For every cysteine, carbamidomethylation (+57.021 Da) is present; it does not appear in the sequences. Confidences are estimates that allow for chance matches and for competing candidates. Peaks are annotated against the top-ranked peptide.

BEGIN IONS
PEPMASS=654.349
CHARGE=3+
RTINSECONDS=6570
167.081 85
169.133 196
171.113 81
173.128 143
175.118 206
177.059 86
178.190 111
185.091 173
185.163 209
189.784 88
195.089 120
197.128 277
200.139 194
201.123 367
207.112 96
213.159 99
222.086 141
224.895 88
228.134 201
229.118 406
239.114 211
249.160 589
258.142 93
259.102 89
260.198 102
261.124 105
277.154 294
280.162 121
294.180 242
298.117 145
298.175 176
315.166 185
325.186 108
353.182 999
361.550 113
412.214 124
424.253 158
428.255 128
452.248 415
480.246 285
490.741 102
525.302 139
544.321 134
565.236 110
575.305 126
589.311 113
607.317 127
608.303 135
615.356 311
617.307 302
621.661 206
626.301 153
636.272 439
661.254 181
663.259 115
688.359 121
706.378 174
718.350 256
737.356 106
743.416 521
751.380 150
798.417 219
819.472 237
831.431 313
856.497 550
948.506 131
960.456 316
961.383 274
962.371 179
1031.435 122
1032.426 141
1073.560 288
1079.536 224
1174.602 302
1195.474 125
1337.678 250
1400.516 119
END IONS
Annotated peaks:
- 831.431: y7+
- 1174.602: y10+
- 617.307: y5+
- 277.154: y2-NH3+
- 1073.560: y9+
- 480.246: y4+
- 197.128: b2+
- 718.350: y6+
- 1337.678: y11+
- 294.180: y2+
- 169.133: a2+
Likeliest peptide: VPSINLYTIELTHGEFK
Match confidence: firm
Modified residues: none
Calculated mass: 1960.0306 Da
Share of listed intensity explained: 19%
Bonds covered: 9 of 16
Protein: Phospholipase D1 (PLD1, Q13393)
Position in protein: 97-113
Species: Homo sapiens
Residues whose order the peaks leave open: V1-P2, S3-L6, I9-E10, G14-E15, F16-K17

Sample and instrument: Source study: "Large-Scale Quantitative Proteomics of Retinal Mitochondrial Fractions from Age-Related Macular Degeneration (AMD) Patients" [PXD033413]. The analysed material came from Homo sapiens. Experimental condition: material: retinal pigment epithelium, organelle-enriched fraction; clinical group: early AMD (Minnesota Grading System stage 2). Cleavage enzyme: trypsin. Instrument = Orbitrap Fusion Lumos.